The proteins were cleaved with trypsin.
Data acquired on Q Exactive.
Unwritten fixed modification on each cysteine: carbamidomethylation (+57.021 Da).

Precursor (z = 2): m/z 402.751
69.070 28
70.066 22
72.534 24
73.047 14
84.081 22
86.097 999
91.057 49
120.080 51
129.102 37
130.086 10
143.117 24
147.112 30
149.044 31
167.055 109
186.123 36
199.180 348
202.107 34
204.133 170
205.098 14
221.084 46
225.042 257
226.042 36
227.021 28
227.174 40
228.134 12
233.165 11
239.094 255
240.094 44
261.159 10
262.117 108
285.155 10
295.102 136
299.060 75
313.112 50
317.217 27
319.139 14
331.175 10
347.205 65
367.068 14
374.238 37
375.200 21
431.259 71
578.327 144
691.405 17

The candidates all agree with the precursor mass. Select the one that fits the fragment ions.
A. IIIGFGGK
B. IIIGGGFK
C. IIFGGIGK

Best fit: C

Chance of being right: 0.99
Interpreted peaks: imm K-NH3 (84.081); imm L/I (86.097); imm F (120.080); y_1-H2O+ (129.102); y_1-NH3+ (130.086); y_1+ (147.112); y_2-H2O+ (186.123); a_2+ (199.180); y_2+ (204.133); int(FG) (205.098); b_2+ (227.174); int(GGI) (228.134); int(IF-CO) (233.165); int(IF) (261.159); int(FGG) (262.117); int(GGIG) (285.155); y_3+ (317.217); b_3+ (374.238); int(IFGG) (375.200); b_4+ (431.259); y_6+ (578.327); y_7+ (691.405)